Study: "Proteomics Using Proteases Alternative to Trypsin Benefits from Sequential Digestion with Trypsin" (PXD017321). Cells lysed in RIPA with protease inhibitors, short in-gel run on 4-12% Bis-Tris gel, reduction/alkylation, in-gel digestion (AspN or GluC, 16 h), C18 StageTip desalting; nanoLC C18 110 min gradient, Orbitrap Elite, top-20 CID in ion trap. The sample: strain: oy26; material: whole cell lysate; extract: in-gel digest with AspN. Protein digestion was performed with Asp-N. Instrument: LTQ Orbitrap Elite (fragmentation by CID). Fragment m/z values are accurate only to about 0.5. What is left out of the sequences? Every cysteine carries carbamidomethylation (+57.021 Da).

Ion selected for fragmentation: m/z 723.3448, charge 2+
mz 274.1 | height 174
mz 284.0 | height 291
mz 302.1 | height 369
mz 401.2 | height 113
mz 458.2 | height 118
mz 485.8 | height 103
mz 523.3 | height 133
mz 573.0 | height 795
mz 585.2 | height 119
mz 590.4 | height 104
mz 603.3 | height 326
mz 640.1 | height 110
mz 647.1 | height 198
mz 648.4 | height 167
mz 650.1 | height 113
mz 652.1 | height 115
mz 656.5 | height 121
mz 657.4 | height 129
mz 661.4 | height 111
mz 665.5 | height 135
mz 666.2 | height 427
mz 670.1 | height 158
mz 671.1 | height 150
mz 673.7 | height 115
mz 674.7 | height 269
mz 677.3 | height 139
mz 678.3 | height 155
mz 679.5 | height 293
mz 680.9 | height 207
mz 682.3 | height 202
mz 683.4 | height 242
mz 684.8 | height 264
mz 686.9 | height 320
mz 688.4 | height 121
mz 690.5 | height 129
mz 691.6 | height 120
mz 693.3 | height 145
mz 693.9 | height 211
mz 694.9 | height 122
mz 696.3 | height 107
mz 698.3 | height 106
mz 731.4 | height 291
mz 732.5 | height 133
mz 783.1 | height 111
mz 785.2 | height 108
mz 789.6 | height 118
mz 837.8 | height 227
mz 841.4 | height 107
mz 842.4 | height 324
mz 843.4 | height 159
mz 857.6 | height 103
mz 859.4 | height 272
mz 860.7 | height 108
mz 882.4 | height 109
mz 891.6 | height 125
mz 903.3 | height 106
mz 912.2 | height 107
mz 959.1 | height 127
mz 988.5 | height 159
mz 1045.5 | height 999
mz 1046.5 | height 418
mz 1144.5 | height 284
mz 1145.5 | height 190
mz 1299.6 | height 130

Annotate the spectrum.
y5 = 603.3; y7 +GA = 731.4; y8 +Q = 859.4; y9 +E = 988.5; y10 +G = 1045.5; y10++ = 523.3; y11 +V = 1144.5; y11++ = 573.0; y12++ +W = 666.2; b2 +DW = 302.1; b3 +V = 401.2; b4 +G = 458.2; b12 = 1299.6; y5-H2O = 585.2; y8-NH3 = 842.4; b2-H2O = 284.0; b6-NH3 = 698.3; b9-H2O = 882.4; a2 = 274.1; y7 iso1 = 732.5; y10 iso1 = 1046.5; y11 iso1 = 1145.5

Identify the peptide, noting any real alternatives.
1. DWVGEQGAGHYVK (99%)